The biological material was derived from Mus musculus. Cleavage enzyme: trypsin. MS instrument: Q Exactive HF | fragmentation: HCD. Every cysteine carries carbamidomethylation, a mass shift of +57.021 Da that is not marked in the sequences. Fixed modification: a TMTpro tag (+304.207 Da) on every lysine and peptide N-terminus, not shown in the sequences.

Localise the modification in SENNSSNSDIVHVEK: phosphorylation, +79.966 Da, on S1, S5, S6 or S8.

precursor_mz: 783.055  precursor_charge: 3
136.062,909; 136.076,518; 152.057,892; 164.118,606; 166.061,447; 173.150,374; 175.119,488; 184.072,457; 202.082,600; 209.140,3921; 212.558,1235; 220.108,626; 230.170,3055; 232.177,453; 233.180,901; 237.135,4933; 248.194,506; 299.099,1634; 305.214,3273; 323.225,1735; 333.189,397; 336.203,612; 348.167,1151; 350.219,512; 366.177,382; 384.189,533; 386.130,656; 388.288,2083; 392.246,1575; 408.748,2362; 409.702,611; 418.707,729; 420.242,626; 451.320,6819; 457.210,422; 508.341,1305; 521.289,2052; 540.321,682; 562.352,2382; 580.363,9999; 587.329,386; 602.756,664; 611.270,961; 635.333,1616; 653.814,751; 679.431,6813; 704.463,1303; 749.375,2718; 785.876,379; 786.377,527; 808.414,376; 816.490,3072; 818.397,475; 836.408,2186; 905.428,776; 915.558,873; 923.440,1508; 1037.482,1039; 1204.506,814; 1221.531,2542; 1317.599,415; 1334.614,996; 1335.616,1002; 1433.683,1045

Ion(s) b6 at 923.440 and b7 at 1037.482: match for S8, no match for S6. Evidence: b5 at 836.408, b6 at 923.440 and b7 at 1037.482. Fits S8. Does not fit S5. For b2 at 521.289, b4 at 749.375 and b5 at 836.408, S8 gives a match and placement on S1 gives none. So it is S8: SENNSSNS(+79.97)DIVHVEK.

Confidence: very strong
What each peak is: [(184.072, "int(NS-H2O)"), (202.082, "int(NS)"), (209.140, "int(VH-CO)"), (237.135, "int(VH)"), (305.214, "intact tag"), (336.203, "int(VHV)"), (348.167, "int(HVE-H2O)"), (350.219, "int(IVH)"), (366.177, "int(HVE)"), (392.246, "b1"), (408.748, "y4(2+)"), (451.320, "y1"), (521.289, "b2"), (562.352, "y2-H2O"), (580.363, "y2"), (635.333, "b3"), (679.431, "y3"), (749.375, "b4"), (785.876, "b12-H3PO4(2+)"), (786.377, "b12-H3PO4(2+)+i"), (808.414, "a5"), (816.490, "y4"), (818.397, "b5-H2O"), (836.408, "b5"), (905.428, "b6-H2O"), (915.558, "y5"), (923.440, "b6"), (1037.482, "b7"), (1221.531, "b9-H3PO4"), (1334.614, "b10-H3PO4"), (1335.616, "b10-H3PO4+i"), (1433.683, "b11-H3PO4")]